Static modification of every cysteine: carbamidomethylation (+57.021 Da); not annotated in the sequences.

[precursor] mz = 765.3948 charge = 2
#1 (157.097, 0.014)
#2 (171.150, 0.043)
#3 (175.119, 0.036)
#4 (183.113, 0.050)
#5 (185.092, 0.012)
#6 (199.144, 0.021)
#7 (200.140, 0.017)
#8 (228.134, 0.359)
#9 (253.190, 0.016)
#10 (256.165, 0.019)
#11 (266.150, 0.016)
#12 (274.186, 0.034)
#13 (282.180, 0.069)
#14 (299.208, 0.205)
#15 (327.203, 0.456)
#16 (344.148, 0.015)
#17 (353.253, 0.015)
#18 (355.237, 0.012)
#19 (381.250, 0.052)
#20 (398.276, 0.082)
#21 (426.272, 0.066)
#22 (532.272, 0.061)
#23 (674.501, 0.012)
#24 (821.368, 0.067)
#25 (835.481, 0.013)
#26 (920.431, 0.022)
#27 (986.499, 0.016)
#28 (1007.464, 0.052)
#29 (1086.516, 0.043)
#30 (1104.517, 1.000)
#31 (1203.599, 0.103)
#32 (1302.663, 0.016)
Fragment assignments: 157.097 is internal GV | 171.150 is internal VV-28 | 175.119 is y_1 | 185.092 is internal PS | 199.144 is internal VV | 200.140 is a_3 | 228.134 is b_3 | 256.165 is internal GVV | 274.186 is y_2 | 299.208 is a_4 | 327.203 is b_4 | 398.276 is a_5 | 426.272 is b_5 | 532.272 is y_4 | 821.368 is y_7 | 920.431 is y_8 | 1007.464 is y_9 | 1086.516 is y_10-18 | 1104.517 is y_10 | 1302.663 is y_12
Best hit: AGVVVPSVSSDEEVR
Estimated confidence: firm
Chemical formula: C64H108N18O25
Calculated monoisotopic mass: 1528.7733 Da
Mass error: +1.1 ppm
Bond coverage: 9 of 14
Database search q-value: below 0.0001
Measured neutral mass: 1528.775 Da
Order not shown by the fragments: A1-V3, S9-D11

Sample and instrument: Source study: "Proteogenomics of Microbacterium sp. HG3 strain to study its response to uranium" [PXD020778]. The sample was taken from Microbacterium sp. Recorded for this sample: strain: HG3. The protease here was trypsin. Acquired on Q Exactive HF.